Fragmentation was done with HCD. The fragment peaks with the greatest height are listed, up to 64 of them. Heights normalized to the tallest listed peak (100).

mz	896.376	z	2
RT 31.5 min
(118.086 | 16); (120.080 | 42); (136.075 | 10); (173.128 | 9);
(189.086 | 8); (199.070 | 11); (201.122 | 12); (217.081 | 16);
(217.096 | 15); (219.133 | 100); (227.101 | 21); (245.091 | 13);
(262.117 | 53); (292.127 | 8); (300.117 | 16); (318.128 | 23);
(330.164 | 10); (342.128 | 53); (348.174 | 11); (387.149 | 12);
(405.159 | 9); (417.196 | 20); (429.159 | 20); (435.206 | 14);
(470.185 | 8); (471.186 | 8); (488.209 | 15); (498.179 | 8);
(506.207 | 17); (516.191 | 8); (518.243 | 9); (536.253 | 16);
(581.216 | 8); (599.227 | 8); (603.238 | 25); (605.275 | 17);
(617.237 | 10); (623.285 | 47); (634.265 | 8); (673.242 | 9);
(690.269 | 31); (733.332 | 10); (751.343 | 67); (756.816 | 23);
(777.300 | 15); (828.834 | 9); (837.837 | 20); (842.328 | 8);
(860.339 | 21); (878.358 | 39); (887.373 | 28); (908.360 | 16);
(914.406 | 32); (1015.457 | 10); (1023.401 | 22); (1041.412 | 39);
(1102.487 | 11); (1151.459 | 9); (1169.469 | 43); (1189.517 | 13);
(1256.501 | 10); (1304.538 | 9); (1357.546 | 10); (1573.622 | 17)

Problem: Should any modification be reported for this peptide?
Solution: None.

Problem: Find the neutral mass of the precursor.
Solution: In daltons, 1790.737, from (m/z − 1.00728) × 2.

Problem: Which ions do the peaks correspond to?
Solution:
* 118.086 = y1
* 120.080 = immonium F
* 136.075 = immonium Y
* 189.086 = internal ST
* 199.070 = internal SE-H2O
* 201.122 = y2-H2O
* 217.081 = internal SE
* 219.133 = y2
* 227.101 = internal PE
* 245.091 = b2-NH3
* 262.117 = b2
* 292.127 = internal YQ
* 300.117 = internal TSE-H2O
* 318.128 = internal TSE
* 330.164 = y3-H2O
* 342.128 = internal PED
* 348.174 = y3
* 405.159 = internal STSE
* 417.196 = y4-H2O
* 429.159 = internal PEDS
* 435.206 = y4
* 471.186 = b4-NH3
* 488.209 = b4
* 516.191 = internal PEDSS
* 518.243 = y5-H2O
* 536.253 = y5
* 603.238 = b5
* 605.275 = y6-H2O
* 617.237 = internal PEDSST
* 623.285 = y6
* 673.242 = b6-NH3
* 690.269 = b6
* 733.332 = y7-H2O
* 751.343 = y7
* 777.300 = b7
* 860.339 = b8-H2O
* 887.373 = parent-H2O(2+)
* 914.406 = y8
* 1015.457 = y9
* 1023.401 = b9-H2O
* 1041.412 = b9
* 1102.487 = y10
* 1151.459 = b10-H2O
* 1169.469 = b10
* 1189.517 = y11
* 1256.501 = b11
* 1304.538 = y12
* 1357.546 = b12
* 1573.622 = b14

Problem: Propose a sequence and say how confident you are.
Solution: FNPEDSSTYQSTSETV
Est. probability: 99%

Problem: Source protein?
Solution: Pepsin A-4 (PGA4, P0DJD7), residues 118 to 133; number of other genes with the same peptide: 2.